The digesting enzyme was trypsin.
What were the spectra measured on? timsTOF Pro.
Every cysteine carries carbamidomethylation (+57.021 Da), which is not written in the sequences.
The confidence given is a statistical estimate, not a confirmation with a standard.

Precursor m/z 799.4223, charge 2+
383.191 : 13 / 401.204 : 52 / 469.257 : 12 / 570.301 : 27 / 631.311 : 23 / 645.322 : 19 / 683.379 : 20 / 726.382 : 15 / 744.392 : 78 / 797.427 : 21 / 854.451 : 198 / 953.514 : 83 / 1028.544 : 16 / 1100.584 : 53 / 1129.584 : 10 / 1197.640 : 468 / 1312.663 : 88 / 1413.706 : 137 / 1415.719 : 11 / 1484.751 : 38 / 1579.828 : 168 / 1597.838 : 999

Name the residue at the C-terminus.
Arginine, i.e. R.

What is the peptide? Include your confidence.
IATDPFVGNLTFFR
Confidence: near certain

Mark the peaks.
383.191: b4-H2O, 401.204: b4, 469.257: y3, 570.301: y4, 645.322: b6, 683.379: y5, 726.382: b7-H2O, 744.392: b7, 797.427: y6, 854.451: y7, 953.514: y8, 1028.544: b10, 1100.584: y9, 1129.584: b11, 1197.640: y10, 1312.663: y11, 1413.706: y12, 1484.751: y13, 1597.838: p

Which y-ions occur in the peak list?
y3, y4, y5, y6, y7, y8, y9, y10, y11, y12 and y13.

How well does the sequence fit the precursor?
The error is 0.0 ppm, given a calculated m/z of 799.4223.